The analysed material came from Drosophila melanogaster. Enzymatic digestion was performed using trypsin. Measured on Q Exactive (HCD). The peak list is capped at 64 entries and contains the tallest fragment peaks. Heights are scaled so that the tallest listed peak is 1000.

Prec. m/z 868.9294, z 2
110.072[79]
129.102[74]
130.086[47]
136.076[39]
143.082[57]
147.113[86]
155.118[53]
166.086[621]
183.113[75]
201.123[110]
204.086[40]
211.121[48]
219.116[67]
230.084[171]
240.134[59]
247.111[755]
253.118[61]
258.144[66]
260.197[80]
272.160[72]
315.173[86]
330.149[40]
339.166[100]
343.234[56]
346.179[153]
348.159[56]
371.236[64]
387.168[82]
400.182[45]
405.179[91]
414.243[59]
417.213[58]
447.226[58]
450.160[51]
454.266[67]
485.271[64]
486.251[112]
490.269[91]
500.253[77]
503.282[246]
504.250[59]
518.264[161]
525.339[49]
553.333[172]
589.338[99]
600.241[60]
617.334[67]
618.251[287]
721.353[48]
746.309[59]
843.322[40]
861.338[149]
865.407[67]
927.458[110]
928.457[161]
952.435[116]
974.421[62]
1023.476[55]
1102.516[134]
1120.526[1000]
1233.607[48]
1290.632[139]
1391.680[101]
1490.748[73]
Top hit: VM(+15.99)VTGLPASGSW(+31.99)QDLK 90%
PTMs: oxidation on M2 and dioxidation on W12 | Formula: C75H121N19O26S | Theoretical neutral mass: 1735.8451 Da | Share of listed intensity explained: 64% | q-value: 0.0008 | Species: Drosophila melanogaster | Precursor neutral mass: 1735.844 Da
Marked peaks: 147.113 [y1] | 260.197 [y2] | 503.282 [y4] | 721.353 [y5] | 865.407 [y7] | 952.435 [y8] | 1023.476 [y9] | 1120.526 [y10] | 1233.607 [y11] | 1290.632 [y12] | 1391.680 [y13] | 1490.748 [y14] | 247.111 [b2] | 346.179 [b3] | 447.226 [b4] | 504.250 [b5] | 617.334 [b6] | 129.102 [y1-H2O] | 130.086 [y1-NH3] | 485.271 [y4-H2O] | 486.251 [y4-NH3] | 1102.516 [y10-H2O] | 183.113 [b2-CH4SO] | 553.333 [b6-CH4SO] | 219.116 [a2] | 589.338 [a6] | 201.123 [internal-VT] | 240.134 [internal-VTG-H2O] | 258.144 [internal-VTG] | 272.160 [internal-TGL] | 330.149 [internal-M(+15.99)VT-H2O] | 348.159 [internal-M(+15.99)VT] | 400.182 [internal-PASGS] | 405.179 [internal-M(+15.99)VTG] | 450.160 [internal-SGSW(+31.99)] | 618.251 [internal-PASGSW(+31.99)]